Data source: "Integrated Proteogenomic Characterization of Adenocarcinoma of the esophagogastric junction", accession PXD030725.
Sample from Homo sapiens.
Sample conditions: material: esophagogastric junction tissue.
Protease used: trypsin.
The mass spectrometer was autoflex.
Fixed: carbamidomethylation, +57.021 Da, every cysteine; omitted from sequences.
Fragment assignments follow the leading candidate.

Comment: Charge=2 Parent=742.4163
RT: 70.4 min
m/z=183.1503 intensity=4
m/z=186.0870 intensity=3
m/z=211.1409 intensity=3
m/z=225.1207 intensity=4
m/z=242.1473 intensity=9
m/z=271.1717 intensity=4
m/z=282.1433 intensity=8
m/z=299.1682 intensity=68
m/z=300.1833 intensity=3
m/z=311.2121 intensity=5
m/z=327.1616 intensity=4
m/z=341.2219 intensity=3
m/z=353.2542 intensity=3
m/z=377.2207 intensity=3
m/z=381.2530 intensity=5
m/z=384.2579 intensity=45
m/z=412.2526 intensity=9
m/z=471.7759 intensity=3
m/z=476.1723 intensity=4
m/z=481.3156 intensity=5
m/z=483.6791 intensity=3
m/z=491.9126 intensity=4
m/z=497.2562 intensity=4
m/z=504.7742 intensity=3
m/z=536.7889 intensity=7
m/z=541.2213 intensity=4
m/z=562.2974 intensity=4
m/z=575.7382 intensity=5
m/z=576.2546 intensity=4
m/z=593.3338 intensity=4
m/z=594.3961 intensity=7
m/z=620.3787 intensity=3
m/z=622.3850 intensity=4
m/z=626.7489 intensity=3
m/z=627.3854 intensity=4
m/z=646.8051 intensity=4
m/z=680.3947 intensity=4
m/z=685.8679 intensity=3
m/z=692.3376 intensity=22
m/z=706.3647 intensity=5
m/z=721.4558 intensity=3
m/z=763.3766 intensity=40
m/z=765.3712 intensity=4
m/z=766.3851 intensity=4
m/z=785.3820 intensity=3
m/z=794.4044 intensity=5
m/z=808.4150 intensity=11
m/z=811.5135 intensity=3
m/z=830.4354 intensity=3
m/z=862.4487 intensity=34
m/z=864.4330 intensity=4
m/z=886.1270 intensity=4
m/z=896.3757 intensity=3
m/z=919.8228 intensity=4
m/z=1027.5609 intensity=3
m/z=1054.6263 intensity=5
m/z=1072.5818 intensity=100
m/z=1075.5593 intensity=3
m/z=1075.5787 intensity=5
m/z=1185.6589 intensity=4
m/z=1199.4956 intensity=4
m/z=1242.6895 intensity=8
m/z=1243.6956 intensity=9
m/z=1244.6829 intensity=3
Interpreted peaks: 692.34 [y6], 763.38 [y7 +A], 862.45 [y8 +V], 1072.58 [y10 +PI], 536.79 [y10^2], 1185.66 [y11 +L], 593.33 [y11^2], 1242.69 [y12 +G], 685.87 [y13^2 +Q], 242.15 [b2 +LQ], 299.17 [b3 +G], 412.25 [b4 +L], 622.39 [b6 +PI], 721.46 [b7 +V], 225.12 [b2-NH3], 282.14 [b3-NH3], 271.17 [a3], 384.26 [a4], 594.40 [a6], 186.09 [QG internal], 211.14 [LP internal], 1243.70 [y12+i]
Sequence: LQGLPIVAGTMDIR, 0.99
Mods: none; Precursor mass error: -3.2 ppm; Matched intensity: 71%; Backbone bonds with an ion: 7 of 13; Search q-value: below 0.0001; Protein match: RNA-binding protein 12 (RBM12, Q9NTZ6)